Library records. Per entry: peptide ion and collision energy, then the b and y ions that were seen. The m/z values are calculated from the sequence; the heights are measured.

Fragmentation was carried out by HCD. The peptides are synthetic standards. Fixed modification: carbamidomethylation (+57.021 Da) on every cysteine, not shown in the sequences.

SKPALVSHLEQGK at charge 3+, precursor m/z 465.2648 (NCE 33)
147.11 / 100 [y1]
157.10 / 16 [b3^2+]
204.13 / 97 [y2]
216.13 / 302 [b2]
287.66 / 7 [y5^2+]
313.19 / 7 [b3]
332.19 / 72 [y3]
356.19 / 52 [y6^2+]
399.71 / 95 [y7^2+]
449.24 / 49 [y8^2+]
461.24 / 103 [y4]
497.31 / 9 [b5]
505.79 / 173 [y9^2+]
541.30 / 183 [y10^2+]
574.32 / 122 [y5]
589.83 / 999 [y11^2+]
711.38 / 90 [y6]
798.41 / 238 [y7]
897.48 / 137 [y8]
1010.56 / 90 [y9]
1081.60 / 42 [y10]

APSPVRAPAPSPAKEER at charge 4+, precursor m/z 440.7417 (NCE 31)
169.10 / 882 [b2]
175.12 / 228 [y1]
256.13 / 69 [b3]
304.16 / 153 [y2]
305.16 / 98 [y8^3+]
361.19 / 72 [y10^3+]
365.20 / 555 [y6^2+]
388.72 / 167 [b8^2+]
408.71 / 114 [y7^2+]
433.20 / 129 [y3]
457.24 / 244 [y8^2+]
469.93 / 110 [y13^3+]
502.28 / 981 [y14^3+]
531.29 / 999 [y15^3+]
541.29 / 82 [y10^2+]
561.30 / 266 [y4]
563.64 / 101 [y16^3+]
679.39 / 215 [b7]
729.39 / 371 [y6]
752.92 / 262 [y14^2+]
776.44 / 116 [b8]
796.43 / 107 [y15^2+]
816.42 / 118 [y7]
913.47 / 106 [y8]

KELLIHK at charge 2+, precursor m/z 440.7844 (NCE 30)
147.11 / 999 [y1]
258.14 / 113 [b2]
284.17 / 869 [y2]
371.23 / 620 [b3]
397.26 / 141 [y3]
597.40 / 192 [b5]
623.42 / 679 [y5]
734.46 / 512 [b6]
752.47 / 950 [y6]

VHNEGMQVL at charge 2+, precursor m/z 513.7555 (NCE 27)
132.10 / 192 [y1]
231.17 / 228 [y2]
237.13 / 31 [b2]
269.12 / 7 [b5^2+]
334.64 / 75 [b6^2+]
351.18 / 21 [b3]
359.23 / 16 [y3]
398.67 / 334 [b7^2+]
448.21 / 91 [b8^2+]
480.22 / 38 [b4]
537.24 / 99 [b5]
668.28 / 306 [b6]
796.34 / 999 [b7]
895.41 / 268 [b8]

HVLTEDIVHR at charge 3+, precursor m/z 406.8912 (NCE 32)
156.59 / 95 [y2^2+]
175.12 / 499 [y1]
206.13 / 109 [y3^2+]
237.13 / 718 [b2]
262.67 / 48 [y4^2+]
290.66 / 3 [b5^2+]
312.18 / 695 [y2]
320.18 / 26 [y5^2+]
348.17 / 7 [b6^2+]
350.22 / 208 [b3]
384.70 / 6 [y6^2+]
411.25 / 999 [y3]
435.23 / 32 [y7^2+]
451.27 / 119 [b4]
491.77 / 11 [y8^2+]
524.33 / 237 [y4]
541.30 / 3 [y9^2+]
580.31 / 122 [b5]
639.36 / 233 [y5]
695.34 / 438 [b6]
768.40 / 86 [y6]
808.42 / 44 [b7]
869.45 / 95 [y7]
907.49 / 4 [b8]
982.53 / 11 [y8]

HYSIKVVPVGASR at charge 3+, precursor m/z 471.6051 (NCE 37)
175.12 / 103 [y1]
262.15 / 14 [y2]
293.67 / 156 [y6^2+]
301.13 / 411 [b2]
333.19 / 13 [y3]
364.71 / 117 [b6^2+]
388.16 / 133 [b3]
390.21 / 413 [y4]
414.24 / 24 [b7^2+]
489.28 / 257 [y5]
501.25 / 106 [b4]
586.33 / 999 [y6]
629.34 / 108 [b5]
685.40 / 119 [y7]
728.41 / 45 [b6]
784.47 / 71 [y8]
827.48 / 17 [b7]

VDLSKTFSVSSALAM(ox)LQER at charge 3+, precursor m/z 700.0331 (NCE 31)
175.12 / 162 [y1]
215.10 / 188 [b2]
272.16 / 25 [b5^2+]
304.16 / 150 [y2]
328.19 / 67 [b3]
346.67 / 38 [y5^2+]
382.19 / 71 [y6^2+]
415.22 / 43 [b4]
432.22 / 276 [y3]
438.73 / 98 [y7^2+]
439.73 / 41 [b8^2+]
474.25 / 38 [y8^2+]
489.27 / 70 [b9^2+]
532.78 / 33 [b10^2+]
543.31 / 39 [b5]
545.30 / 339 [y4]
576.30 / 15 [b11^2+]
611.82 / 46 [b12^2+]
644.36 / 53 [b6]
668.36 / 42 [b13^2+]
692.34 / 525 [y5]
703.88 / 20 [b14^2+]
763.38 / 999 [y6]
791.43 / 63 [b7]
842.44 / 47 [y15^2+]
876.46 / 460 [y7]
878.46 / 286 [b8]
885.96 / 18 [y16^2+]
942.50 / 49 [y17^2+]
947.50 / 161 [y8]
977.53 / 120 [b9]
1000.01 / 23 [y18^2+]
1034.53 / 112 [y9]
1064.56 / 35 [b10]
1121.56 / 121 [y10]
1151.59 / 23 [b11]
1222.63 / 125 [b12]

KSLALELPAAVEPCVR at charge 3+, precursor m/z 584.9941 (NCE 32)
175.12 / 77 [y1]
216.13 / 6 [b2]
217.61 / 4 [y3^2+]
266.14 / 158 [y4^2+]
274.19 / 37 [y2]
321.69 / 8 [b6^2+]
329.22 / 10 [b3]
330.66 / 6 [y5^2+]
378.24 / 25 [b7^2+]
380.19 / 13 [y6^2+]
400.26 / 33 [b4]
426.76 / 84 [b8^2+]
434.22 / 45 [y3]
451.23 / 3 [y8^2+]
462.28 / 43 [b9^2+]
497.80 / 39 [b10^2+]
499.76 / 152 [y9^2+]
513.34 / 59 [b5]
531.27 / 999 [y4]
642.38 / 180 [b6]
660.31 / 383 [y5]
755.47 / 403 [b7]
759.38 / 279 [y6]
830.42 / 231 [y7]
852.52 / 7 [b8]
901.46 / 144 [y8]
923.56 / 157 [b9]
994.59 / 237 [b10]
998.51 / 117 [y9]
1093.66 / 32 [b11]
1222.70 / 10 [b12]

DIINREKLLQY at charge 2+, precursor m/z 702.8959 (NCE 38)
182.08 / 726 [y1]
229.12 / 821 [b2]
310.14 / 175 [y2]
491.79 / 391 [b8^2+]
548.33 / 173 [b9^2+]
612.35 / 257 [b5]
741.39 / 397 [b6]
793.45 / 182 [y6]
869.48 / 999 [b7]
982.57 / 566 [b8]
1063.59 / 218 [y8]
1095.65 / 316 [b9]
1176.67 / 322 [y9]